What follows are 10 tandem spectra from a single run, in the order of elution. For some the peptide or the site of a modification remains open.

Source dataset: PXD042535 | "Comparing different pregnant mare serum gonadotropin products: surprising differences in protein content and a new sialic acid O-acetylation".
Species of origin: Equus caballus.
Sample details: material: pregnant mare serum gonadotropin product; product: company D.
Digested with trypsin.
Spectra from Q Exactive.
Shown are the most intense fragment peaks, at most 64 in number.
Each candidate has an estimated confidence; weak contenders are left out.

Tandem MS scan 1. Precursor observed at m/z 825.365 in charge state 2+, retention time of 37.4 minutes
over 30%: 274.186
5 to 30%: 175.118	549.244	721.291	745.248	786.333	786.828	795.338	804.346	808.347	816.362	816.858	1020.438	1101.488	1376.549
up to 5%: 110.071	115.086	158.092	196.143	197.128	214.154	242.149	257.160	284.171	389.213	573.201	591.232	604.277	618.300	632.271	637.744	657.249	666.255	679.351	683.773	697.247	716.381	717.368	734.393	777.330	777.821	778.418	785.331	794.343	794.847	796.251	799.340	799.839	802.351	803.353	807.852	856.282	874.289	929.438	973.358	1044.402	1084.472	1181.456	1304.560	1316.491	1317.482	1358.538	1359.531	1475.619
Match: QLTQHAVEGDC[Carbamidomethyl]DVR plus a sodium ion in place of a proton (+21.982 Da), site not determined
Probability: 0.90
Fragment ions: 175.118 is y1, 274.186 is y2, 389.213 is y3, 549.244 is y4, 721.291 is y6, 242.149 is b2, 679.351 is b6, 778.418 is b7, 929.438 is b8, 1101.488 is b10, 1376.549 is b12, 1475.619 is b13, 158.092 is y1-NH3, 257.160 is y2-NH3, 1084.472 is b10-NH3, 1358.538 is b12-H2O, 1359.531 is b12-NH3, 214.154 is a2, 816.362 is parent-H2O++, 816.858 is parent-NH3++, 110.071 is H immonium

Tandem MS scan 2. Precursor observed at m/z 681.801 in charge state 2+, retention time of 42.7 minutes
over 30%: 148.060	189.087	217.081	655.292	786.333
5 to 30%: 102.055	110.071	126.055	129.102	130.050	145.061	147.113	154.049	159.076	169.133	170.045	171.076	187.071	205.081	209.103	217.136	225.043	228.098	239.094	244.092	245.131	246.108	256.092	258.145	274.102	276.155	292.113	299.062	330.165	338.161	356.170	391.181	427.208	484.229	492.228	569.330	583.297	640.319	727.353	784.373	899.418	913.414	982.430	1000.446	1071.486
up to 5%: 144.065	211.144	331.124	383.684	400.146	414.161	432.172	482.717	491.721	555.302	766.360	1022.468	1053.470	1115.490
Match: HAFAGVGSGESASGE
Probability: 0.99
Fragment ions: 148.060 is y1, 205.081 is y2, 292.113 is y3, 209.103 is b2, 356.170 is b3, 427.208 is b4, 484.229 is b5, 583.297 is b6, 640.319 is b7, 727.353 is b8, 784.373 is b9, 913.414 is b10, 1000.446 is b11, 1071.486 is b12, 130.050 is y1-H2O, 187.071 is y2-H2O, 274.102 is y3-H2O, 432.172 is y5-H2O, 338.161 is b3-H2O, 766.360 is b9-H2O, 383.684 is b9-H2O++, 982.430 is b11-H2O, 491.721 is b11-H2O++, 1053.470 is b12-H2O, 555.302 is a6, 228.098 is SAS-H2O internal, 246.108 is SAS internal, 331.124 is GSGE internal, 102.055 is E immonium, 110.071 is H immonium

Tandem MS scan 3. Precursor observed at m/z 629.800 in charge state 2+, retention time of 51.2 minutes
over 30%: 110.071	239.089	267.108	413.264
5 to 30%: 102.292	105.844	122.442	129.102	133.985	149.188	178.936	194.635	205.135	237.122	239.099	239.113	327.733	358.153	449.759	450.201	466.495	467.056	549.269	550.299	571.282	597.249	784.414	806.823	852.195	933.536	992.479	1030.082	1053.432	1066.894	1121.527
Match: HEAIVC[Carbamidomethyl]VGMDK
Probability: 0.99
Fragment ions: 450.201 is y4, 549.269 is y5, 992.479 is y9, 1121.527 is y10, 267.108 is b2, 550.299 is b5, 129.102 is y1-H2O, 239.113 is a2, 110.071 is H immonium

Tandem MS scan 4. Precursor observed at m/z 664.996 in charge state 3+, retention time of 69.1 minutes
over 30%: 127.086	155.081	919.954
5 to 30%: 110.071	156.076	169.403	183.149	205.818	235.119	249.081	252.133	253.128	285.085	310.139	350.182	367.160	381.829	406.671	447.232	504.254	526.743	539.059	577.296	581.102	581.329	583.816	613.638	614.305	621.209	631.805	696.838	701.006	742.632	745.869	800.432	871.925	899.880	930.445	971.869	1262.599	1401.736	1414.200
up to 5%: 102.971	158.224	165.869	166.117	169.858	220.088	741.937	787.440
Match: GPPPDGPLPLGPC[Carbamidomethyl]PHGPPPH
Probability: 0.90
Fragment ions: 156.076 is y1, 253.128 is y2, 350.182 is y3, 447.232 is y4, 504.254 is y5, 526.743 is y10++, 1262.599 is y12, 631.805 is y12++, 919.954 is y18++, 613.638 is y18+++, 155.081 is b2, 252.133 is b3, 235.119 is y2-H2O, 127.086 is a2, 310.139 is PPD internal, 367.160 is PPDG internal, 577.296 is PPDGPL internal, 110.071 is H immonium

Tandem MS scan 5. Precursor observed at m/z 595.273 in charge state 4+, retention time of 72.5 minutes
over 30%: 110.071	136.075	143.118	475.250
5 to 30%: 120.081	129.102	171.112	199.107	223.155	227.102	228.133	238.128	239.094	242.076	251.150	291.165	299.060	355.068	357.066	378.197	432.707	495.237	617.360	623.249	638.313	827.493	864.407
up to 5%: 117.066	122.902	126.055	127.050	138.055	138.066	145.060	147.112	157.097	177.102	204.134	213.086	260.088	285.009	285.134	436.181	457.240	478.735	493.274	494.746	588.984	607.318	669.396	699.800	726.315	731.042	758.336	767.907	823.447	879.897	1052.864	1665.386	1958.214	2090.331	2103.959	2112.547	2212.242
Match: GLGSDGFTDSHHFGVPEYPSSGK
Probability: 0.90
Fragment ions: 147.112 is y1, 204.134 is y2, 291.165 is y3, 378.197 is y4, 475.250 is y5, 238.128 is y5++, 638.313 is y6, 864.407 is y8, 432.707 is y8++, 171.112 is b2, 228.133 is b3, 129.102 is y1-H2O, 457.240 is y5-H2O, 143.118 is a2, 117.066 is GS-CO internal, 127.050 is GS-H2O internal, 145.060 is GS internal, 157.097 is GV internal, 199.107 is PE-CO internal, 227.102 is PE internal, 242.076 is GSD-H2O internal, 260.088 is GSD internal, 285.134 is HF internal, 110.071 is H immonium, 120.081 is F immonium, 136.075 is Y immonium

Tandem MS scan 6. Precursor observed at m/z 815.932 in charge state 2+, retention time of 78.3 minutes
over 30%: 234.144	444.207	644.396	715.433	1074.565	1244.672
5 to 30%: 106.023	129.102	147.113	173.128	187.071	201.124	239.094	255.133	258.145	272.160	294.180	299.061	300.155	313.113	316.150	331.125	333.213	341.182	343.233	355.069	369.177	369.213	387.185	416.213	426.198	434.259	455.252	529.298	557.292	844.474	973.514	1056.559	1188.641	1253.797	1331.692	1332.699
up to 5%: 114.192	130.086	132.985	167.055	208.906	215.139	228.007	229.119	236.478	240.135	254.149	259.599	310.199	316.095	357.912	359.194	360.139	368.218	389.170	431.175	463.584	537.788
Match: ADLSGITEEAPLTVSK
Probability: 0.99
Fragment ions: 147.113 is y1, 234.144 is y2, 333.213 is y3, 434.259 is y4, 644.396 is y6, 715.433 is y7, 844.474 is y8, 973.514 is y9, 1074.565 is y10, 537.788 is y10++, 1244.672 is y12, 1331.692 is y13, 187.071 is b2, 300.155 is b3, 387.185 is b4, 444.207 is b5, 557.292 is b6, 129.102 is y1-H2O, 130.086 is y1-NH3, 1056.559 is y10-H2O, 369.177 is b4-H2O, 426.198 is b5-H2O, 272.160 is a3, 359.194 is a4, 416.213 is a5, 529.298 is a6, 173.128 is LS-CO internal, 201.124 is LS internal, 215.139 is IT internal, 229.119 is DL internal, 240.135 is LSG-H2O internal, 258.145 is LSG internal, 316.150 is DLS internal, 360.139 is TEE internal, 431.175 is TEEA internal, 1332.699 is y13 isotope

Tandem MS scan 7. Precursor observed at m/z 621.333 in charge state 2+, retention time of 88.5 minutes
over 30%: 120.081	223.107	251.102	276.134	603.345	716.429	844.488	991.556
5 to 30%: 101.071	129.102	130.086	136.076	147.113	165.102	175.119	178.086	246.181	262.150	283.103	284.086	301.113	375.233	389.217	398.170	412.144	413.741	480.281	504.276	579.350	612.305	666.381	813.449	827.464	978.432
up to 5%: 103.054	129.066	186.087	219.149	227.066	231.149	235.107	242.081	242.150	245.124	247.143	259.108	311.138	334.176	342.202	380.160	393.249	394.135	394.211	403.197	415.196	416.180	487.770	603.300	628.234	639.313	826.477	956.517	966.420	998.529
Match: SYFQLVEISR
Probability: 0.99
Fragment ions: 175.119 is y1, 262.150 is y2, 375.233 is y3, 504.276 is y4, 603.345 is y5, 716.429 is y6, 844.488 is y7, 991.556 is y8, 251.102 is b2, 398.170 is b3, 639.313 is b5, 245.124 is y2-NH3, 826.477 is y7-H2O, 827.464 is y7-NH3, 413.741 is y7-H2O++, 487.770 is y8-NH3++, 380.160 is b3-H2O, 223.107 is a2, 242.150 is QL internal, 276.134 is FQ internal, 311.138 is YF internal, 342.202 is LVE internal, 389.217 is FQL internal, 101.071 is Q immonium, 120.081 is F immonium, 136.076 is Y immonium

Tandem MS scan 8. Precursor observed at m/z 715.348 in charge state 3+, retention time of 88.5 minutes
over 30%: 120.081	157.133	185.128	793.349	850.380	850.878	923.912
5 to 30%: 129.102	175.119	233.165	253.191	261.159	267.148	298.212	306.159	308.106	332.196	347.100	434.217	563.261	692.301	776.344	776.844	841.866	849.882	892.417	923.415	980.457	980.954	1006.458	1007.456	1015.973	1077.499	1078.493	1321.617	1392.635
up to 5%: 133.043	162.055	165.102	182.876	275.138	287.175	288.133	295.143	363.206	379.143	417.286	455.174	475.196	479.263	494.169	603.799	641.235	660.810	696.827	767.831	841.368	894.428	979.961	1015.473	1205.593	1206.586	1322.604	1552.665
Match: IALFFC[Carbamidomethyl]ADKAN[Deamidated]VTEEQMR
Probability: 0.85
Fragment ions: 175.119 is y1, 306.159 is y2, 434.217 is y3, 563.261 is y4, 692.301 is y5, 793.349 is y6, 892.417 is y7, 1007.456 is y8, 1078.493 is y9, 1206.586 is y10, 603.799 is y10++, 1321.617 is y11, 1392.635 is y12, 696.827 is y12++, 1552.665 is y13, 776.844 is y13++, 850.380 is y14++, 923.912 is y15++, 980.457 is y16++, 1015.973 is y17++, 185.128 is b2, 298.212 is b3, 767.831 is y13-H2O++, 841.368 is y14-H2O++, 841.866 is y14-NH3++, 157.133 is a2, 233.165 is LF-CO internal, 261.159 is LF internal, 267.148 is FF-CO internal, 295.143 is FF internal, 308.106 is FC[Carbamidomethyl] internal, 332.196 is ALF internal, 347.100 is C[Carbamidomethyl]AD internal, 379.143 is FC[Carbamidomethyl]A internal, 455.174 is FFC[Carbamidomethyl] internal, 475.196 is C[Carbamidomethyl]ADK internal, 479.263 is ALFF internal, 494.169 is FC[Carbamidomethyl]AD internal, 120.081 is F immonium, 133.043 is C(cam) immonium, 850.878 is y14++ isotope, 980.954 is y16++ isotope

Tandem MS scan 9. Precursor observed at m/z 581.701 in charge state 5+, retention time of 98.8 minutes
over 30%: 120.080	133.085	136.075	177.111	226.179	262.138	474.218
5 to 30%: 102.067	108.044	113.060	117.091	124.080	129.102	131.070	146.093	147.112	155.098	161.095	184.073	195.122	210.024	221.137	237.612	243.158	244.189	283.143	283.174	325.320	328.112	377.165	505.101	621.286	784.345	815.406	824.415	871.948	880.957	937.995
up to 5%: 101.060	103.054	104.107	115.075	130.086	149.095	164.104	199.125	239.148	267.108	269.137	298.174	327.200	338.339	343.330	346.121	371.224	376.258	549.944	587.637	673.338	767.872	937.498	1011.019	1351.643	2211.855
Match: EHIGHVWFTKDPSIILFVYFPDDK isolated at M+1
Probability: 0.99
Fragment ions: 147.112 is y1, 262.138 is y2, 377.165 is y3, 474.218 is y4, 237.612 is y4++, 621.286 is y5, 784.345 is y6, 267.108 is b2, 673.338 is b6, 767.872 is b13++, 824.415 is b14++, 549.944 is b14+++, 880.957 is b15++, 587.637 is b15+++, 937.498 is b16++, 129.102 is y1-H2O, 130.086 is y1-NH3, 815.406 is b14-H2O++, 871.948 is b15-H2O++, 298.174 is PSI internal, 328.112 is PDD internal, 120.080 is F immonium, 136.075 is Y immonium, 937.995 is b16++ isotope

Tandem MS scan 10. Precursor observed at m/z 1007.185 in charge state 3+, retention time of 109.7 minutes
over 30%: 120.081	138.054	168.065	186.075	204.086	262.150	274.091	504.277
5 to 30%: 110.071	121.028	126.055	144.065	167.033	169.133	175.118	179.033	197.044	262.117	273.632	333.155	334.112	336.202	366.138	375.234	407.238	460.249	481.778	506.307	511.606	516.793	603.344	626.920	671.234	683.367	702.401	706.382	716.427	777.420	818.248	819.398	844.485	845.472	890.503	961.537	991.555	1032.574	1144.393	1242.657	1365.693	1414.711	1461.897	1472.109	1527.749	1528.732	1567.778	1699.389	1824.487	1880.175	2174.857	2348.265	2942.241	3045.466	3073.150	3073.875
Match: VVHAVEAALAAFNAQNN[Deamidated]GSYFQLVEISR
Probability: 0.45
Could also be: VVHAVEAALAAFN[Deamidated]AQNNGSYFQLVEISR, 0.25; VVHAVEAALAAFNAQN[Deamidated]NGSYFQLVEISR, 0.15
Fragment ions for the first candidate: 175.118 is y1, 262.150 is y2, 375.234 is y3, 504.277 is y4, 603.344 is y5, 716.427 is y6, 844.485 is y7, 991.555 is y8, 1527.749 is y13, 336.202 is b3, 407.238 is b4, 506.307 is b5, 706.382 is b7, 777.420 is b8, 890.503 is b9, 961.537 is b10, 1032.574 is b11, 516.793 is b11++, 819.398 is y14-H2O++, 333.155 is AFN internal, 110.071 is H immonium, 120.081 is F immonium